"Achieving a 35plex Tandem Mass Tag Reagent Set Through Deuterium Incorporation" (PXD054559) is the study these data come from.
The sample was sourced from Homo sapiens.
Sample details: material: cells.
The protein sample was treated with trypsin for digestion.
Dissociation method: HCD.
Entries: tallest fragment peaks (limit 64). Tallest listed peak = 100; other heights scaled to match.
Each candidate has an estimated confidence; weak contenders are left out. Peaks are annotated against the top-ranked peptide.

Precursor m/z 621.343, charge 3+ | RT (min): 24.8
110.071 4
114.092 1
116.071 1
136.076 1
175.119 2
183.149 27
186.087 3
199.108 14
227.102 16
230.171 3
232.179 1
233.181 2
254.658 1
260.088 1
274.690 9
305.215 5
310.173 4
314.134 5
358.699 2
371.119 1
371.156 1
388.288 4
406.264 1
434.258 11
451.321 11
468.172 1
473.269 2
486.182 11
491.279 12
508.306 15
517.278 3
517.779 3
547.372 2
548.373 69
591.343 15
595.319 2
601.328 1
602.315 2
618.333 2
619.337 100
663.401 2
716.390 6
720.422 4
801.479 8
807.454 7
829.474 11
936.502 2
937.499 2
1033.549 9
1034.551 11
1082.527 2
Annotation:
m/z 451.321: y1+
m/z 548.373: y2+
m/z 274.690: y2++
m/z 663.401: y3+
m/z 720.422: y4+
m/z 807.454: y5+
m/z 936.502: y6+
m/z 1033.549: y7+
m/z 517.278: y7++
m/z 434.258: b1+
m/z 491.279: b2+
m/z 619.337: b3+
m/z 716.390: b4+
m/z 829.474: b5+
m/z 473.269: b2-H2O+
m/z 601.328: b3-H2O+
m/z 602.315: b3-NH3+
m/z 406.264: a1+
m/z 591.343: a3+
m/z 801.479: a5+
m/z 186.087: internal-GQ
m/z 199.108: internal-PE-CO
m/z 227.102: internal-PE
m/z 260.088: internal-SGD
m/z 314.134: internal-PES
m/z 371.156: internal-PESG
m/z 486.182: internal-PESGD
m/z 305.215: cleaved tag
m/z 517.779: y7++ iso1
m/z 937.499: y6+ iso1
m/z 1034.551: y7+ iso1
Candidate peptides: {"[TMTpro]-EGQPIPESGDPK[TMTpro]": "99%"}
Monoisotopic mass: 1861.0078 Da | Backbone bonds with an ion: 11 of 11 | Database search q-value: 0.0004 | Protein: Signal-induced proliferation-associated protein 1 (SIPA1, Q96FS4) | Location: 949-960 | Organism: Homo sapiens | Precursor neutral mass: 1861.007 Da | Stretches of unproven order: none